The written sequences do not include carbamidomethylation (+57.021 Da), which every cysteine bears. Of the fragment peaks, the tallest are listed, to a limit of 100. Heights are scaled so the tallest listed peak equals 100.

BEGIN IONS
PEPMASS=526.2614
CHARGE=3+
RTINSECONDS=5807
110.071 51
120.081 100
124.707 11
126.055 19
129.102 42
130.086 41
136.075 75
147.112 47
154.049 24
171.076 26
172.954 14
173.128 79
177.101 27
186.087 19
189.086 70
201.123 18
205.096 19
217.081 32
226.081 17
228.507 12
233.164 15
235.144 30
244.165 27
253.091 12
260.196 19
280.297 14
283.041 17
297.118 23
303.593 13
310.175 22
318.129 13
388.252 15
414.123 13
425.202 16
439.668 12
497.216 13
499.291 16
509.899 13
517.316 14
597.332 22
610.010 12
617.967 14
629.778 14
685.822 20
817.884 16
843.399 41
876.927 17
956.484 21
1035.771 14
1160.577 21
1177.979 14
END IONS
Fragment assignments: F immonium = 120.08; a2 = 189.09; H immonium = 110.07; y1 = 147.11; y1-H2O = 129.10; y7 = 843.40; y1-NH3 = 130.09; b2 = 217.08; y5 = 597.33; y10 = 1160.58; y8 = 956.48; y2-NH3 = 201.12; int IMDH = 497.22; b3 = 318.13
Plausible peptides:
1) SETVGFIMDHLEAK - 99%
Share of listed intensity explained: 41% | Bond coverage: 7 of 13 | Neutral mass: 1575.762 Da

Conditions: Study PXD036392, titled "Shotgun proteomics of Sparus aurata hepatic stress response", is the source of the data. Source species: Sparus aurata. The sample: material: liver; trial: overcrowding; time: 54 days. Digest: trypsin. These spectra were measured on Q Exactive.